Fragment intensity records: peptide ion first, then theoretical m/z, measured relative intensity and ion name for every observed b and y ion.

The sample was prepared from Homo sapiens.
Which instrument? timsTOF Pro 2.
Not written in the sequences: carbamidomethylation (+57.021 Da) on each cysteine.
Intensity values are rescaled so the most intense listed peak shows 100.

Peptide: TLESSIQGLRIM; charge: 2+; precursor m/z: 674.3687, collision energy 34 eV
215.139 | 29 <b2>; 344.182 | 42 <b3>; 419.243 | 69 <y3>; 431.214 | 38 <b4>
518.246 | 34 <b5>; 532.328 | 40 <y4>; 589.349 | 83 <y5>; 717.408 | 87 <y6>
759.388 | 24 <b7>; 816.410 | 15 <b8>; 830.492 | 23 <y7>; 917.524 | 26 <y8>
929.494 | 19 <b9>; 1004.556 | 100 <y9>; 1085.595 | 16 <b10>; 1133.598 | 57 <y10>

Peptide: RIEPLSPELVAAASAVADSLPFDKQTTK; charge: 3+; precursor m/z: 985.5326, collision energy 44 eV
399.235 | 59 <b3>; 461.753 | 71 <b8++>; 518.295 | 100 <b9++>; 567.830 | 87 <b10++>
582.817 | 48 <y10++>; 603.348 | 80 <b11++>; 605.362 | 57 <y5>; 638.867 | 83 <b12++>
674.385 | 93 <b13++>; 675.849 | 96 <y12++>; 696.404 | 68 <b6>; 717.901 | 52 <b14++>
720.389 | 38 <y6>; 895.986 | 69 <b18++>; 939.502 | 78 <b19++>; 964.510 | 70 <y8>
1035.583 | 62 <b9>; 1077.594 | 63 <y9>; 1134.652 | 48 <b10>; 1164.626 | 31 <y10>
1276.726 | 59 <b12>; 1278.681 | 70 <y25++>; 1279.653 | 16 <y11>; 1347.763 | 32 <b13>
1350.690 | 61 <y12>; 1354.219 | 69 <b26++>; 1399.745 | 52 <y27++>; 1404.743 | 41 <b27++>
1449.758 | 52 <y13>; 1678.865 | 20 <y16>

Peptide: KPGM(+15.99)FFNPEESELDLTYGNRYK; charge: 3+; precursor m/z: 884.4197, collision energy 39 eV
507.772 | 73 <y8++>; 597.268 | 62 <b10++>; 637.342 | 73 <y5>; 640.784 | 60 <b11++>
686.349 | 100 <y11++>; 724.349 | 50 <b6>; 729.865 | 59 <y12++>; 794.386 | 57 <y13++>
800.405 | 58 <y6>; 819.361 | 63 <b14++>; 838.392 | 79 <b7>; 901.453 | 47 <y7>
907.434 | 78 <y15++>; 926.427 | 90 <b16++>; 1129.564 | 31 <y9>; 1193.530 | 55 <b10>
1262.078 | 41 <y21++>; 1280.562 | 45 <b11>; 1371.690 | 43 <y11>; 1458.722 | 15 <y12>

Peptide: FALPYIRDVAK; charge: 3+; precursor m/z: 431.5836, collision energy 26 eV
317.218 | 45 <y3>; 431.253 | 65 <b7++>; 432.751 | 100 <y7++>; 481.277 | 89 <y8++>
537.819 | 78 <y9++>; 573.338 | 100 <y10++>; 588.346 | 64 <y5>; 701.430 | 41 <y6>
864.494 | 47 <y7>; 961.547 | 76 <y8>

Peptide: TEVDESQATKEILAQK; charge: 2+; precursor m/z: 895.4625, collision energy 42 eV
330.166 | 8 <b3>; 346.208 | 100 <y3>; 459.293 | 61 <y4>; 829.514 | 65 <y7>
930.562 | 79 <y8>; 961.411 | 97 <b9>; 1001.599 | 41 <y9>; 1129.658 | 53 <y10>
1218.548 | 10 <b11>; 1444.717 | 41 <b13>; 1515.754 | 50 <b14>; 1643.812 | 52 <b15>
1688.870 | 8 <y15>

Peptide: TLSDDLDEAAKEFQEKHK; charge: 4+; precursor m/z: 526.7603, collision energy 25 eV
215.139 | 43 <b2>; 408.722 | 12 <y6++>; 532.225 | 37 <b5>; 537.291 | 13 <y8++>
572.809 | 53 <y9++>; 608.328 | 32 <y10++>; 645.309 | 28 <b6>; 672.849 | 45 <y11++>
730.362 | 69 <y12++>; 786.904 | 33 <y13++>; 816.436 | 27 <y6>; 844.418 | 39 <y14++>
901.931 | 100 <y15++>; 945.447 | 3 <y16++>

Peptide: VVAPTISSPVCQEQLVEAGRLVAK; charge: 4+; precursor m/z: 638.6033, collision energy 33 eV
218.150 | 74 <y2>; 270.181 | 70 <b3>; 422.256 | 85 <y8++>; 430.302 | 79 <y4>
468.282 | 45 <b5>; 528.332 | 98 <y10++>; 581.366 | 47 <b6>; 643.425 | 40 <y6>
656.883 | 89 <y12++>; 668.398 | 42 <b7>; 714.462 | 21 <y7>; 720.912 | 93 <y13++>
755.430 | 53 <b8>; 800.927 | 82 <y14++>; 843.505 | 98 <y8>; 850.462 | 73 <y15++>
852.483 | 29 <b9>; 898.988 | 100 <y16++>; 942.504 | 87 <y17++>; 942.573 | 43 <y9>
951.551 | 7 <b10>; 986.020 | 62 <y18++>; 1042.562 | 79 <y19++>; 1055.657 | 36 <y10>
1141.612 | 51 <y21++>; 1312.758 | 50 <y12>; 1368.683 | 7 <b13>

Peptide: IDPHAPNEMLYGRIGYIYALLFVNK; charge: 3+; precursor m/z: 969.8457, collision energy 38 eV
261.156 | 67 <y2>; 463.230 | 66 <b4>; 534.267 | 84 <b5>; 620.377 | 75 <y5>
733.461 | 97 <y6>; 874.405 | 45 <b8>; 895.504 | 56 <y15++>; 1088.038 | 89 <b19++>
1187.635 | 70 <y20++>; 1223.154 | 100 <y21++>; 1274.656 | 79 <b22++>; 1291.683 | 67 <y22++>
1324.191 | 56 <b23++>; 1413.814 | 21 <y12>

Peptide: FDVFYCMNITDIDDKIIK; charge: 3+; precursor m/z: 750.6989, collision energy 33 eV
260.197 | 53 <y2>; 263.103 | 37 <b2>; 362.171 | 33 <b3>; 373.281 | 30 <y3>
480.274 | 60 <y8++>; 501.376 | 45 <y4>; 509.239 | 11 <b4>; 530.798 | 71 <y9++>
616.403 | 47 <y5>; 672.303 | 41 <b5>; 709.882 | 100 <y12++>; 731.430 | 49 <y6>
789.897 | 16 <y13++>; 832.333 | 47 <b6>; 844.514 | 19 <y7>; 871.429 | 71 <y14++>
944.963 | 61 <y15++>; 959.541 | 5 <y8>; 994.497 | 43 <y16++>; 1052.010 | 83 <y17++>
1052.492 | 36 <b17++>; 1060.589 | 43 <y9>; 1173.672 | 26 <y10>; 1190.501 | 32 <b9>
1287.715 | 29 <y11>; 1418.756 | 31 <y12>

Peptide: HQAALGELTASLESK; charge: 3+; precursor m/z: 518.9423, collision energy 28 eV
266.125 | 37 <b2>; 337.162 | 44 <b3>; 354.177 | 53 <b7++>; 461.243 | 62 <b9++>
476.271 | 32 <y4>; 489.261 | 48 <y9++>; 517.772 | 49 <y10++>; 563.304 | 42 <y5>
574.314 | 33 <y11++>; 609.832 | 42 <y12++>; 645.351 | 100 <y13++>; 661.341 | 20 <b13++>
704.857 | 36 <b14++>; 921.479 | 30 <b9>; 1218.658 | 14 <y12>